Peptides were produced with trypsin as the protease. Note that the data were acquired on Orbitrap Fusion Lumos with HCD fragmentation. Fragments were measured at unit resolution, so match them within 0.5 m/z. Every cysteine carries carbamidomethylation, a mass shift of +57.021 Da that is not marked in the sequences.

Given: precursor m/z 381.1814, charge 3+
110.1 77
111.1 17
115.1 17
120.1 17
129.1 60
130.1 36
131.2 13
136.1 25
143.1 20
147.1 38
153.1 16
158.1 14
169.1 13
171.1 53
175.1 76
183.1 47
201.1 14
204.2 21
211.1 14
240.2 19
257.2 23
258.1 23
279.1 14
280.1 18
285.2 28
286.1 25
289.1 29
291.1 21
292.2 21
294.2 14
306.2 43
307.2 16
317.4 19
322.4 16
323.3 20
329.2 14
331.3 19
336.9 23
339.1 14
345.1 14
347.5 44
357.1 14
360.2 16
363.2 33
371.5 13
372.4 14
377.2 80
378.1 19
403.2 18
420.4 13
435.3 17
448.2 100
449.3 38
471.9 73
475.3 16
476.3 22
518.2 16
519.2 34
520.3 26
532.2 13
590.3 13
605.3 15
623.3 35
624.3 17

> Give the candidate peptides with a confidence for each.
EKYDSAAAMR
Confidence: 99%

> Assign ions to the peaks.
175.1 y1; 306.2 y2; 377.2 y3; 448.2 y4; 519.2 y5; 211.1 b3^2; 623.3 b5; 347.5 b6^2; 158.1 y1-17; 289.1 y2-17; 240.2 b2-18; 403.2 b3-18; 518.2 b4-18; 605.3 b5-18; 136.1 imm Y; 378.1 y3+i; 449.3 y4+i; 624.3 b5+i

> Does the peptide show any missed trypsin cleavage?
1; cleavage was missed after K2.

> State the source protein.
Protein Wnt-5a (Wnt5a, P22725), residues 268 to 277; number of other genes with the same peptide: 1.

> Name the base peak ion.
That peak, m/z 448.2, is y4: the last 4 residues (AAMR), charge 1+.